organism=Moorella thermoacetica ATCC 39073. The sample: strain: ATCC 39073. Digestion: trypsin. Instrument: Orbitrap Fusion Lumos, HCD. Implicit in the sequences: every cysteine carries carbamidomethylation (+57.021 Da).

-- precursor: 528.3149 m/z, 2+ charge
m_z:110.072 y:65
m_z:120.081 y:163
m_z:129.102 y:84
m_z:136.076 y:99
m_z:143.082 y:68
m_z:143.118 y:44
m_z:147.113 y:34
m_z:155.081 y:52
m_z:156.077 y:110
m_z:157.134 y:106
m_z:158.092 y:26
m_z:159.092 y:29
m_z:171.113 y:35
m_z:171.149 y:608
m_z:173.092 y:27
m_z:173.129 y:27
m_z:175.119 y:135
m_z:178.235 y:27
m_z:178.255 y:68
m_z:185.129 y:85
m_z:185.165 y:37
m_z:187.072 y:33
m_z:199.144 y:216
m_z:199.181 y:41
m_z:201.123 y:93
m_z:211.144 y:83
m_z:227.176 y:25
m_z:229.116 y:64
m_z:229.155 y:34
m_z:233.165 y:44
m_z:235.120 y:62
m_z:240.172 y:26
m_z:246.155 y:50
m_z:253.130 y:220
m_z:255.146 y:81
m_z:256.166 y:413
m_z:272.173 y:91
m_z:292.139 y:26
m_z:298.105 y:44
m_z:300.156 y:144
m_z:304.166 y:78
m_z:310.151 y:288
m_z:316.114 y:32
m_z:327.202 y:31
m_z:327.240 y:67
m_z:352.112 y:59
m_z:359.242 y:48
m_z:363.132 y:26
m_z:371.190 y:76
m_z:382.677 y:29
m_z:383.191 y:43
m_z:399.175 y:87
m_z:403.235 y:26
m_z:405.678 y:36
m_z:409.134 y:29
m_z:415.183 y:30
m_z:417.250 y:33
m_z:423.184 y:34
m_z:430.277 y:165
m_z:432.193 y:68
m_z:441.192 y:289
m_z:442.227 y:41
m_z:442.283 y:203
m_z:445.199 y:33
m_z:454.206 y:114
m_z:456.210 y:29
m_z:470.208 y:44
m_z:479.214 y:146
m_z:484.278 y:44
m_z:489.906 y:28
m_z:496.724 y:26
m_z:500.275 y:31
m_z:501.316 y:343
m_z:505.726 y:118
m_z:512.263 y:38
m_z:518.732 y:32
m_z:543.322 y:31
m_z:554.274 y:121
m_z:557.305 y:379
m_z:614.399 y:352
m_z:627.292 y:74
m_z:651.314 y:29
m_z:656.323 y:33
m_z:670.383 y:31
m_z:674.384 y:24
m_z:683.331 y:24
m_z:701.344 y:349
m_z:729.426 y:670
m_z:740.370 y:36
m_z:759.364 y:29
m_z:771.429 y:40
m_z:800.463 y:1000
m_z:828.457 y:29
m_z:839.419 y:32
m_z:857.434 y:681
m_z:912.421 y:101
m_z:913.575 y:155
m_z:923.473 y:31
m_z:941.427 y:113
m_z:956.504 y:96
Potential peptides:
1) AAIADLAALAR (high, 99%)
Order taken from the database: none
Interpreted peaks: b2 at 143.082, y1-NH3 at 158.092, y1 at 175.119, y2 at 246.155, b3 at 256.166, internal-IAD at 300.156, b4 at 327.202, y3 at 359.242, internal-AIAD at 371.190, y4 at 430.277, b5 at 442.227, y10-NH3²⁺ at 484.278, y5 at 501.316, y6 at 614.399, y7 at 729.426, y8 at 800.463
Probably mixed in: FNHLDLGDIDGIPR (3+, m/z 527.94): y2 at 272.173, b3 at 399.175, b4 at 512.263, y5 at 557.305, b5 at 627.292, b6 at 740.370, b8 at 912.421